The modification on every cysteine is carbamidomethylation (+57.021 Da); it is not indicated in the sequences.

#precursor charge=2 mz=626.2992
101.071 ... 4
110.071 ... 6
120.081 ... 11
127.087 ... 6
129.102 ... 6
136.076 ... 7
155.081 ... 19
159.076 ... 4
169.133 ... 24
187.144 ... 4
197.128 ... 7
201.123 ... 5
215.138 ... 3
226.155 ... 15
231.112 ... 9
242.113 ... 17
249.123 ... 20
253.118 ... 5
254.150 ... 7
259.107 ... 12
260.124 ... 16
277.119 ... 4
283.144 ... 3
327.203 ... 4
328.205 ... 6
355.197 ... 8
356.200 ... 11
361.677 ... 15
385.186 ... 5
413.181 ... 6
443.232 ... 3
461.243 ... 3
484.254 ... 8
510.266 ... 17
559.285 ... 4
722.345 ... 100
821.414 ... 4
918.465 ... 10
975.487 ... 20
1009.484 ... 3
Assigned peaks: 120.081 is immonium F, 127.087 is internal-GP-CO, 136.076 is immonium Y, 155.081 is internal-GP, 169.133 is internal-PV-CO, 197.128 is internal-PV, 249.123 is a2, 254.150 is internal-GPV, 259.107 is b2-H2O, 277.119 is b2, 361.677 is y6 2+, 413.181 is b4-H2O, 510.266 is y4, 722.345 is y6, 821.414 is y7, 918.465 is y8, 975.487 is y9
Peptide: EFGPVPDTARY (prob. 90%)
Mods: none | Elemental formula: C57H82N14O18 | Mass error: -7.4 ppm | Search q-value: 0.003 | Source protein: Aconitate hydratase, mitochondrial (ACO2, Q99798) | Protein's organism: Homo sapiens | Precursor neutral mass: 1250.584 Da | Termini: one end was not made by the enzyme | Residues the ladder does not order: E1-F2, P6-D7, T8-Y11

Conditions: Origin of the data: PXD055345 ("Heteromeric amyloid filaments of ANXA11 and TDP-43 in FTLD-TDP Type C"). The sample was taken from Homo sapiens. Conditions of this sample: material: prefrontal cortex, sarkosyl-insoluble filament extract; clinical group: FTLD-TDP type C; extract: sarkosyl-insoluble, chymotrypsin digest; fraction: 2. Digestion enzyme: chymotrypsin. Fragmentation was carried out by HCD, with Q Exactive Plus as the instrument.